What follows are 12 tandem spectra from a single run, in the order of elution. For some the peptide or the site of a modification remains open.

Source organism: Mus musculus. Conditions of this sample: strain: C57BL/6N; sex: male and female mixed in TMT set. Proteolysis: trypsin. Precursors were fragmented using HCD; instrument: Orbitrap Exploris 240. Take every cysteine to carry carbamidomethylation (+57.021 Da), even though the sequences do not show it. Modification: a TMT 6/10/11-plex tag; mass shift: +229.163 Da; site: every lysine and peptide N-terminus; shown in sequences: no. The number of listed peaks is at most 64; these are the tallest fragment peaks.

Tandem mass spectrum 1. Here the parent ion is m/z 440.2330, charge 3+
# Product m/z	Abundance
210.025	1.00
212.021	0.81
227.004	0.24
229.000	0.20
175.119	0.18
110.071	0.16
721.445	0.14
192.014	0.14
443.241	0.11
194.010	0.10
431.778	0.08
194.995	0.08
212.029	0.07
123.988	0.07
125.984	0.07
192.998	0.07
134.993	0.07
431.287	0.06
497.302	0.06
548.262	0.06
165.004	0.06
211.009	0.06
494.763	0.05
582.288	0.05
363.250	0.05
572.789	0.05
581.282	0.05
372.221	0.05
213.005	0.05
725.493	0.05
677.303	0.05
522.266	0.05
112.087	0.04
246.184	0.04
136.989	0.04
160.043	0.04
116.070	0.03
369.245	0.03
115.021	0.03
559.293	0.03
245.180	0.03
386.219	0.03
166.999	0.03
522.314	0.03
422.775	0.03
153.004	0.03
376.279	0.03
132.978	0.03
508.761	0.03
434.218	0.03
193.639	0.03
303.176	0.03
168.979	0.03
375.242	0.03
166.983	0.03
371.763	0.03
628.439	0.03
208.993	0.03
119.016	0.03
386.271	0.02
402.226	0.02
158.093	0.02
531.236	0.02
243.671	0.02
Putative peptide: RQQENMQR 90%
Modifications: only the fixed ones
Marked peaks: immonium R-NH3 (112.087), y1-NH3 (158.093), y1 (175.119), b1(2+) (193.639), y2 (303.176), b4(2+) (386.219), b1 (386.271), y3 (434.218), b5(2+) (443.241), b2-NH3 (497.302), b6(2+) (508.761), y4-NH3 (531.236), y4 (548.262), b7(2+) (572.789), y5 (677.303)

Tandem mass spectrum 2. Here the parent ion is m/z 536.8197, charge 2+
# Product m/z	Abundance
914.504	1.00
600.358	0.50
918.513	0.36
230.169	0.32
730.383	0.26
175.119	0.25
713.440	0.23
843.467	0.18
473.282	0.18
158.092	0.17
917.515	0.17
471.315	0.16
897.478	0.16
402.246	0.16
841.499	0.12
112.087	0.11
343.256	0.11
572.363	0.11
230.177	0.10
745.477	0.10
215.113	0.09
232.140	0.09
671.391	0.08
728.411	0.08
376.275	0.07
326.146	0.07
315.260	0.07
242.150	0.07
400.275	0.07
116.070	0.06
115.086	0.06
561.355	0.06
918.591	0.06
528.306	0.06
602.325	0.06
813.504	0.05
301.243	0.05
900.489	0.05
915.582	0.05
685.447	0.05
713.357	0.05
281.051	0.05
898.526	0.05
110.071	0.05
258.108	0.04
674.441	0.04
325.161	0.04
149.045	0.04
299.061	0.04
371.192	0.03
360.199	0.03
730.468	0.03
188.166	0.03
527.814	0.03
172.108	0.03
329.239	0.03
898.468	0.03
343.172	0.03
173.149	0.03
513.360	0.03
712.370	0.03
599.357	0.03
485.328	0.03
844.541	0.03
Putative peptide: LQELQGR 99%
Modifications: only the fixed ones
Marked peaks: immonium R-NH3 (112.087), y1-NH3 (158.092), y1 (175.119), y2-NH3 (215.113), whole tag (230.169), y2 (232.140), a1 (315.260), y3-NH3 (343.172), b1 (343.256), y3 (360.199), int. QEL (371.192), b2 (471.315), y4 (473.282), parent-H2O(2+) (527.814), parent-NH3(2+) (528.306), a3 (572.363), b3 (600.358), y5 (602.325), a4 (685.447), y6-H2O (712.370), y6-NH3 (713.357), b4 (713.440), y6 (730.383), a5 (813.504), b5 (841.499), b6 (898.526)

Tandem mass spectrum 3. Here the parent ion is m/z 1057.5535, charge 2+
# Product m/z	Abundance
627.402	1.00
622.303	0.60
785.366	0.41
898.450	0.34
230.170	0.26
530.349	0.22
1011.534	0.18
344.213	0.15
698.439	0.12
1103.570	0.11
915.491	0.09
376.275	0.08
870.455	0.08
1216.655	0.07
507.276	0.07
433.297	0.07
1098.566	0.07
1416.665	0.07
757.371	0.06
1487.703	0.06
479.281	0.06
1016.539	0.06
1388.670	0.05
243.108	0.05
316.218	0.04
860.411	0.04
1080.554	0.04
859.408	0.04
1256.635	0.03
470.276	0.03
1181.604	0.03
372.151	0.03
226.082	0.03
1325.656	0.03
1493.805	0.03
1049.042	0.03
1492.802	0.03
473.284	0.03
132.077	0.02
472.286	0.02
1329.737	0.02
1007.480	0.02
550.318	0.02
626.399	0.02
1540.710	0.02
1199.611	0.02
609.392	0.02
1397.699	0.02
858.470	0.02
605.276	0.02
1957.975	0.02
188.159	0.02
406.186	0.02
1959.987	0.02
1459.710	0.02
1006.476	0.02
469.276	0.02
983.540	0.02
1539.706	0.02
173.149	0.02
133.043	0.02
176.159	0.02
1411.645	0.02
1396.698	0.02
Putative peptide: NYDYILSTGCAPPGK 99%
Modifications: only the fixed ones
Marked peaks: immonium C(cam) (133.043), whole tag (230.170), a1 (316.218), b1 (344.213), y1 (376.275), y2 (433.297), a2 (479.281), b2 (507.276), y3 (530.349), b3-NH3 (605.276), y4-H2O (609.392), b3 (622.303), y4 (627.402), y5 (698.439), a4 (757.371), b4 (785.366), y6 (858.470), a5 (870.455), b5 (898.450), y7 (915.491), a6 (983.540), b6 (1011.534), y8 (1016.539), parent-NH3(2+) (1049.042), b7-H2O (1080.554), b7 (1098.566), y9 (1103.570), b8-H2O (1181.604), b8 (1199.611), y10 (1216.655), b9 (1256.635), y11 (1329.737), a10 (1388.670), b10 (1416.665), a11 (1459.710), b11 (1487.703), y12 (1492.802), y12 iso1 (1493.805)

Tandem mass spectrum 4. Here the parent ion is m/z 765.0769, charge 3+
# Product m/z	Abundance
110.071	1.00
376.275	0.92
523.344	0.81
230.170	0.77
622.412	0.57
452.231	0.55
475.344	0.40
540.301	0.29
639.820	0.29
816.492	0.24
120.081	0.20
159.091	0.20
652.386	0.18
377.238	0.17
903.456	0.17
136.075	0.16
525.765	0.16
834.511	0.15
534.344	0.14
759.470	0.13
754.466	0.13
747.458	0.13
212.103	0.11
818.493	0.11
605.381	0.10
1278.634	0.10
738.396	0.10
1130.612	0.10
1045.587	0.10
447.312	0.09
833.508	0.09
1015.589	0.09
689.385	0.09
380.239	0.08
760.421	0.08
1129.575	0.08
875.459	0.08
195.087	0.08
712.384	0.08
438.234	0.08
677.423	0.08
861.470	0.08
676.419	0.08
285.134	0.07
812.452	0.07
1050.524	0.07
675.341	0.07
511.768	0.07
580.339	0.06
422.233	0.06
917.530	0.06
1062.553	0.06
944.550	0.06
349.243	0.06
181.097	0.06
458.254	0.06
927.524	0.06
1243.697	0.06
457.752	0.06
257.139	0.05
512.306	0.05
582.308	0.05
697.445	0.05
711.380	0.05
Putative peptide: FYPEHFLDAQGHFVK 99%
Modifications: only the fixed ones
Marked peaks: immonium H (110.071), immonium F (120.081), immonium Y (136.075), int. GH (195.087), whole tag (230.170), int. HF-CO (257.139), int. HF (285.134), a1 (349.243), y1 (376.275), b1 (377.238), y4(2+) (380.239), b5(2+) (452.231), y2 (475.344), a2 (512.306), b6(2+) (525.765), b2 (540.301), b7(2+) (582.308), y3-NH3 (605.381), y3 (622.412), b8(2+) (639.820), b9(2+) (675.341), y4 (759.470), y5 (816.492), a5 (875.459), b5 (903.456), y6-NH3 (927.524), y6 (944.550), y7 (1015.589), b6 (1050.524), y8 (1130.612), y9 (1243.697), b8 (1278.634)

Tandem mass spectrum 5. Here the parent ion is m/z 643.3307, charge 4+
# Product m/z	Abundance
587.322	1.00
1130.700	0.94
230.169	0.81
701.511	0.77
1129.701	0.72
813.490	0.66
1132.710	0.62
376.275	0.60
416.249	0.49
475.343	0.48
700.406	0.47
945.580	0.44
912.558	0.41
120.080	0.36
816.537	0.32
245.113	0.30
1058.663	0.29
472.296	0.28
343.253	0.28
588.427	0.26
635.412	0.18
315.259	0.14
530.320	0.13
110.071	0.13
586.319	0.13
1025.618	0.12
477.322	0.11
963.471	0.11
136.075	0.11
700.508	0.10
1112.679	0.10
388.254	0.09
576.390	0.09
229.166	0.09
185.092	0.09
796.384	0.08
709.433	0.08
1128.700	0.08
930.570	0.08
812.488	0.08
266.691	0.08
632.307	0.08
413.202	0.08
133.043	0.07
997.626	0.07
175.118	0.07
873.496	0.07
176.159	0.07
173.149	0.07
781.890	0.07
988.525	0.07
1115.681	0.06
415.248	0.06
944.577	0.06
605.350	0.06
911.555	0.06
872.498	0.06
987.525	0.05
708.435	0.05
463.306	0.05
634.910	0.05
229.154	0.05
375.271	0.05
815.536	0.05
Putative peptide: GFTTCIVTNNWLDDGDKR 60%
Marked peaks: immonium F (120.080), immonium C(cam) (133.043), y1 (175.118), whole tag (230.169), y2(2+) (266.691), b2-H2O (416.249), y11(2+) (781.890), b5 (796.384)

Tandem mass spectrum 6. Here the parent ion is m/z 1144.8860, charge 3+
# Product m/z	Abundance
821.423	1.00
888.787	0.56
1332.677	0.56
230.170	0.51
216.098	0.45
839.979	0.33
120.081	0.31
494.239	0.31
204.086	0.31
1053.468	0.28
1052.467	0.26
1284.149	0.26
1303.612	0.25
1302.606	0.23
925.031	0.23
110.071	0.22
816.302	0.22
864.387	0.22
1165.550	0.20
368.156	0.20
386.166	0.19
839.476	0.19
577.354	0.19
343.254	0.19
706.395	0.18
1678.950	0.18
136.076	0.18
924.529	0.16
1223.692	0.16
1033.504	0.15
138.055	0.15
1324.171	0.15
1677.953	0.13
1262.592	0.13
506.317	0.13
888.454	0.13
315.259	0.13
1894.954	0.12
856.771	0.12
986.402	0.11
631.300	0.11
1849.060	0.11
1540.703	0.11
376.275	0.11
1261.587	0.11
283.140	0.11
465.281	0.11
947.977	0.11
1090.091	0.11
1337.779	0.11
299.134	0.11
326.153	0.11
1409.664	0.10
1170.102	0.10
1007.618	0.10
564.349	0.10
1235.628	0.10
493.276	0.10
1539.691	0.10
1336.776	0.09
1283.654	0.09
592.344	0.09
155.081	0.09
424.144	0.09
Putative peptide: IYAEDPDNNFMPGAGPLVHLSTPSADMSTR 90%
Modifications: only the fixed ones
Marked peaks: immonium H (110.071), immonium F (120.081), immonium Y (136.076), whole tag (230.170), int. PGAG (283.140), a1 (315.259), b1 (343.254), int. PGAGPL (493.276), y4 (494.239), b2 (506.317), b3 (577.354), b4 (706.395), b5 (821.423), y8 (864.387), b7 (1033.504), y10 (1052.467), y10 iso1 (1053.468), y11 (1165.550), b9 (1261.587), b9 iso1 (1262.592), y12 (1302.606), y12 iso1 (1303.612), b11 (1539.691), b11 iso1 (1540.703)

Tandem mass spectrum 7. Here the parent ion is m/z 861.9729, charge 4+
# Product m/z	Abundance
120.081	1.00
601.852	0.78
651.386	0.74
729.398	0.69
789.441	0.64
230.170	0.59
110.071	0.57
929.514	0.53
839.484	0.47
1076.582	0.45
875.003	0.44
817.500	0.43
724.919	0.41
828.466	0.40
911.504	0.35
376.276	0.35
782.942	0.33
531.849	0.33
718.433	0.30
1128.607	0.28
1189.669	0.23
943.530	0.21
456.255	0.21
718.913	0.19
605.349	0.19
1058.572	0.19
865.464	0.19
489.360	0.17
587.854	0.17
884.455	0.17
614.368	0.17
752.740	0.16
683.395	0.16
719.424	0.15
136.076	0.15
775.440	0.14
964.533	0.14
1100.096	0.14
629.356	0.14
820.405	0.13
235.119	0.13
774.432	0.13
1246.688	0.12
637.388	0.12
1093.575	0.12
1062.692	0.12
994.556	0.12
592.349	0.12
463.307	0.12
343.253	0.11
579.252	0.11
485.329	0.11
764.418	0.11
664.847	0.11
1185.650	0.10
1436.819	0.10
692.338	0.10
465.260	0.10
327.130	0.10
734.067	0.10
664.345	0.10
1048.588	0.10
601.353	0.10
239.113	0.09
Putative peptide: LAAEDVTFIGPDTHAIQAMGDKIESK 99%
Modifications: only the fixed ones
Marked peaks: immonium H (110.071), immonium F (120.081), whole tag (230.170), int. TH (239.113), b1 (343.253), y1 (376.276), y2 (463.307), b3 (485.329), y5(2+) (531.849), y3 (592.349), b4 (614.368), y13(3+) (629.356), y8(2+) (683.395), y9(2+) (718.913), b5 (729.398), y17(3+) (752.740), y10-NH3(2+) (774.432), y10(2+) (782.942), b6 (828.466), y11(2+) (839.484), y12(2+) (875.003), b15(2+) (884.455), b7-H2O (911.504), b7 (929.514), y13(2+) (943.530), a8 (1048.588), b8-H2O (1058.572), y5 (1062.692), b8 (1076.582), y16(2+) (1100.096), y17(2+) (1128.607), b9 (1189.669), b10 (1246.688), y9 (1436.819)
Likely co-fragmented peptide: FIDLVPNNLPHEVTCDIK/3 at m/z 861.47, with y2 (489.360), b3 (605.349), b4 (718.433), y4 (764.418), b5 (817.500), y5 (865.464), y6 (964.533), y7 (1093.575)

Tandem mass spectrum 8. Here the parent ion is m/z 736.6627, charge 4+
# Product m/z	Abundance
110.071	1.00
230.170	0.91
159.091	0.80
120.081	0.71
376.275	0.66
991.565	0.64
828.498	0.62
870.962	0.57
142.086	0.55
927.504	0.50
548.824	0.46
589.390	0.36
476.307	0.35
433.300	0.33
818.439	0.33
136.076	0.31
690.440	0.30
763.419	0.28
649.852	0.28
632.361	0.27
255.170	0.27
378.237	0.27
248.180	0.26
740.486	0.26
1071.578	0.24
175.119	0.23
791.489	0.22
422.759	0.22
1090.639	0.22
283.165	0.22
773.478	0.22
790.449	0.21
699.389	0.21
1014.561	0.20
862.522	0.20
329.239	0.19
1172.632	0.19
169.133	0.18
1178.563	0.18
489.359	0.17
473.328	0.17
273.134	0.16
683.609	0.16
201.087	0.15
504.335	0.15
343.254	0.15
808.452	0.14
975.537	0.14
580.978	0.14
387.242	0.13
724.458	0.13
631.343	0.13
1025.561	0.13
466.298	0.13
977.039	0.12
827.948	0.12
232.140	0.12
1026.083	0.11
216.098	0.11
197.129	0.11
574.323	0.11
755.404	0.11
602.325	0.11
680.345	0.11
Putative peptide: VFLTTAEVISQQVSDKHLQEGR 99%
Modifications: only the fixed ones
Marked peaks: immonium H (110.071), immonium F (120.081), y1 (175.119), int. AE (201.087), int. SQ (216.098), whole tag (230.170), y2 (232.140), b1 (329.239), b2 (476.307), y7(2+) (548.824), y13(3+) (580.978), b3 (589.390), y5 (602.325), y9(2+) (649.852), b4 (690.440), y10(2+) (699.389), y11(2+) (763.419), b5-H2O (773.478), b5 (791.489), y12-H2O(2+) (818.439), b6 (862.522), y13(2+) (870.962), y14(2+) (927.504), y15(2+) (977.039), b7 (991.565), b8 (1090.639)

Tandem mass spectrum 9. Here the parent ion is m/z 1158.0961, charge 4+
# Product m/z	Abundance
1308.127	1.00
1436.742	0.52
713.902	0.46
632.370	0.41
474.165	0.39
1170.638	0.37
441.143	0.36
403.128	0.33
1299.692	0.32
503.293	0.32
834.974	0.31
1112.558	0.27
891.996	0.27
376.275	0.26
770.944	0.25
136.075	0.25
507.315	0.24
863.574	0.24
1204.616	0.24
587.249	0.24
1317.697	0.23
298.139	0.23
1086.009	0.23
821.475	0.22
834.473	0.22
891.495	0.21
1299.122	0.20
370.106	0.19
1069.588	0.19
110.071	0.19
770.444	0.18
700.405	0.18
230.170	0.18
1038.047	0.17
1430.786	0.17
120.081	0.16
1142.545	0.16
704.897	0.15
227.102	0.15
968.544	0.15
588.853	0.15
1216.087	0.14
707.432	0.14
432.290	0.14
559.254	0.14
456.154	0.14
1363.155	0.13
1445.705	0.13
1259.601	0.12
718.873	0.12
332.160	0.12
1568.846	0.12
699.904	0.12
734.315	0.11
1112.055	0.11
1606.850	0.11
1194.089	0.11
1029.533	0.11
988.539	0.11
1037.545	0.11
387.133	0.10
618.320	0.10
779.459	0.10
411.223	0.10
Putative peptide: KLYPSESYLQNYEVAYPDCSPVHLISEASLVDLNTR 90%
Modifications: only the fixed ones
Marked peaks: immonium H (110.071), immonium Y (136.075), whole tag (230.170), int. AYP (332.160), b3(2+) (432.290), y4 (503.293), b6(2+) (588.853), y5 (618.320), b7(2+) (632.370), b8-H2O(2+) (704.897), b8(2+) (713.902), b9(2+) (770.444), b9(2+) iso1 (770.944), b10(2+) (834.473), b10(2+) iso1 (834.974), b3 (863.574), b11(2+) (891.495), b11(2+) iso1 (891.996), y9 (988.539), b13(2+) (1037.545), b13(2+) iso1 (1038.047), y20(2+) (1112.055), y20(2+) iso1 (1112.558), y11 (1204.616), y12-H2O (1299.692), y12 (1317.697), y13 (1430.786)

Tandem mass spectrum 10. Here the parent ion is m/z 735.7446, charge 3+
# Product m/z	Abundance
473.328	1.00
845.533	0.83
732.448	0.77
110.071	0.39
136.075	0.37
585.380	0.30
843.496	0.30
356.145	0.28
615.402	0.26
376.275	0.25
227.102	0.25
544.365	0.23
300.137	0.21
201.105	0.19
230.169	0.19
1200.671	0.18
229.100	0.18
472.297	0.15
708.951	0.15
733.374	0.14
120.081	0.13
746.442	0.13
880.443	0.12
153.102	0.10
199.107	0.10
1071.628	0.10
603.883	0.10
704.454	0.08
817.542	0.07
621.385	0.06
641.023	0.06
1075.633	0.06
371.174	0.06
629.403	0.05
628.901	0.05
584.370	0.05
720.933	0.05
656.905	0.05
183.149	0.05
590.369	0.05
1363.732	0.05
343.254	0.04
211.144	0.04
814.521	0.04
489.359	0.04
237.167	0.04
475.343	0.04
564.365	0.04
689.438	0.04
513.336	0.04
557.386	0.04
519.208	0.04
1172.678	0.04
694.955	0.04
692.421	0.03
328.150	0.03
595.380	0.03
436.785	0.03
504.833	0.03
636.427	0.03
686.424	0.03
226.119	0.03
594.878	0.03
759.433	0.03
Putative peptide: MGLSDFHIPDNLFLK 90%
Modifications: only the fixed ones
Marked peaks: immonium H (110.071), immonium F (120.081), whole tag (230.169), y1 (376.275), y2 (489.359), y3 (636.427), b5 (733.374), b6 (880.443), y7 (1075.633)

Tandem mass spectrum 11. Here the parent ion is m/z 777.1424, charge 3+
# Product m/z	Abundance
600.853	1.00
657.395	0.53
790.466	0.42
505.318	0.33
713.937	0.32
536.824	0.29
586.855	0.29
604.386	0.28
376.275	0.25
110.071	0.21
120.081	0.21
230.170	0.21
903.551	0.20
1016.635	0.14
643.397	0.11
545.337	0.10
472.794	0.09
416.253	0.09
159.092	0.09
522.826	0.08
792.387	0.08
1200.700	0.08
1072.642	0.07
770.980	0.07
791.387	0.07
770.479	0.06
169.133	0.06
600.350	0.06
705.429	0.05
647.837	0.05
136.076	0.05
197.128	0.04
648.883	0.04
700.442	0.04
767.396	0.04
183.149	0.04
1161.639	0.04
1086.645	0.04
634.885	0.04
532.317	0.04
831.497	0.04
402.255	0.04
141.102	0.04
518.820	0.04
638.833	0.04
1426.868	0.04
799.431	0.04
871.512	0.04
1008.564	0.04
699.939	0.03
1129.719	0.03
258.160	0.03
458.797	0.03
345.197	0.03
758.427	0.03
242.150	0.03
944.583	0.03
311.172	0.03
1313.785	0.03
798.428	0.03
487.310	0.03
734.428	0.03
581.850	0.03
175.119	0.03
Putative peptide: DKELQQILIWVEK 99%
Modifications: only the fixed ones
Marked peaks: immonium W (159.092), whole tag (230.170), int. LQ (242.150), b1 (345.197), y1 (376.275), b3(2+) (416.253), b4(2+) (472.794), y2-H2O (487.310), y2 (505.318), b5(2+) (536.824), b6(2+) (600.853), y3 (604.386), b7-NH3(2+) (648.883), b7(2+) (657.395), b8-NH3(2+) (705.429), b8(2+) (713.937), b9(2+) (770.479), b9(2+) iso1 (770.980), y4 (790.466), b3 (831.497), y5 (903.551), b4 (944.583), y6 (1016.635), b5 (1072.642), y7 (1129.719), b6 (1200.700), b7 (1313.785), b8 (1426.868)

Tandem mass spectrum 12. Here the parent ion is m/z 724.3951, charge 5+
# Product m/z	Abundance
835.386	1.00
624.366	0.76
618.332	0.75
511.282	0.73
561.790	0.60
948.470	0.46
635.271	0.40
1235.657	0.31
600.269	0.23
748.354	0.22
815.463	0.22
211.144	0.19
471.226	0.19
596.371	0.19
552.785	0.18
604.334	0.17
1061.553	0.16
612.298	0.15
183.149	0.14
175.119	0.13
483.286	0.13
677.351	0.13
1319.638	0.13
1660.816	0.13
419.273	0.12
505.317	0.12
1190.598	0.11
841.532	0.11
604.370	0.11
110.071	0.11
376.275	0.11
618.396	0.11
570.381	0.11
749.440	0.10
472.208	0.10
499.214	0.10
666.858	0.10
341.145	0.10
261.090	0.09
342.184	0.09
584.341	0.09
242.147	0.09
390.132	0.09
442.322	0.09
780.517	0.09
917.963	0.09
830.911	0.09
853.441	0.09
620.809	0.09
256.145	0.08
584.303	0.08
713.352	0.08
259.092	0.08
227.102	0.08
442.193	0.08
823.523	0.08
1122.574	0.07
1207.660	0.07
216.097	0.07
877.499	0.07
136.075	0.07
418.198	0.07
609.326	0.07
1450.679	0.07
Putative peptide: VIQLGTLVDNLTVDPATGDILAGCHPNPMK 90%
Modifications: only the fixed ones
Marked peaks: immonium H (110.071), y1 (376.275), b2 (442.322), b3 (570.381), y3 (604.370), y9-NH3(2+) (612.298), y9(2+) (620.809), y10(2+) (677.351), y5 (815.463), b6-H2O (823.523), b6 (841.532)
Likely co-fragmented peptide: GSHIPENTGIPLMEELISIYCHR/4 at m/z 724.62, with y1 (175.119), y3 (472.208), b3 (511.282), b4 (624.366), y4 (635.271), y5 (748.354), y6 (835.386), y7 (948.470), y8 (1061.553), b9 (1122.574), y9 (1190.598), b10 (1235.657), y10 (1319.638), y11 (1450.679), y13 (1660.816)